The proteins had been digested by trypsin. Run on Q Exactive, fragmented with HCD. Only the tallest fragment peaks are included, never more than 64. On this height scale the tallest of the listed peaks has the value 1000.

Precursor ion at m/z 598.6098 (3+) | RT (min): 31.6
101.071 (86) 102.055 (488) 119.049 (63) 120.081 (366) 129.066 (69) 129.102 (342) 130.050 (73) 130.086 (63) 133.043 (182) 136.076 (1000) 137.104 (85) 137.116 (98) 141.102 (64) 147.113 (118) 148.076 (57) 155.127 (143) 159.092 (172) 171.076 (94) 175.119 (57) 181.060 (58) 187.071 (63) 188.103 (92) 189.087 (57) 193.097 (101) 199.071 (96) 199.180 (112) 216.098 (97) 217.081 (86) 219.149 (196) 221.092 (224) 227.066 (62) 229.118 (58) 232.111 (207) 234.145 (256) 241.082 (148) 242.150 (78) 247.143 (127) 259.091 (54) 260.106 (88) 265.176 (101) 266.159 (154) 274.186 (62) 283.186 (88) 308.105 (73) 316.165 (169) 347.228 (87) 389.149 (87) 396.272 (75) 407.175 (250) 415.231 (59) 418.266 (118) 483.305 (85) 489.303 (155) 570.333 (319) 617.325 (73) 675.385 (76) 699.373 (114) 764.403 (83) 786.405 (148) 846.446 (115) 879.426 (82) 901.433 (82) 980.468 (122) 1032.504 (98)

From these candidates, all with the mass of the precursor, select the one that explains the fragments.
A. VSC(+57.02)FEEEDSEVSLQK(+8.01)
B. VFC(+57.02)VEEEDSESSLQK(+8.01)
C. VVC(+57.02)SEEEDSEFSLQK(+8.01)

It's B: VFC(+57.02)VEEEDSESSLQK(+8.01). Matched fragment ions of the b and y series: 5 for A, 11 for B and 6 for C.

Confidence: 90%
What each peak is:
- 101.071: imm Q
- 102.055: imm E
- 120.081: imm F
- 133.043: imm C(cam)
- 137.116: y_1-H2O
- 155.127: y_1
- 219.149: a_2
- 242.150: y_4++
- 247.143: b_2
- 265.176: y_2-H2O
- 266.159: y_2-NH3
- 283.186: y_2
- 389.149: int C(+57.02)VE
- 396.272: y_3
- 407.175: b_3
- 483.305: y_4
- 570.333: y_5
- 699.373: y_6
- 786.405: y_7
- 901.433: y_8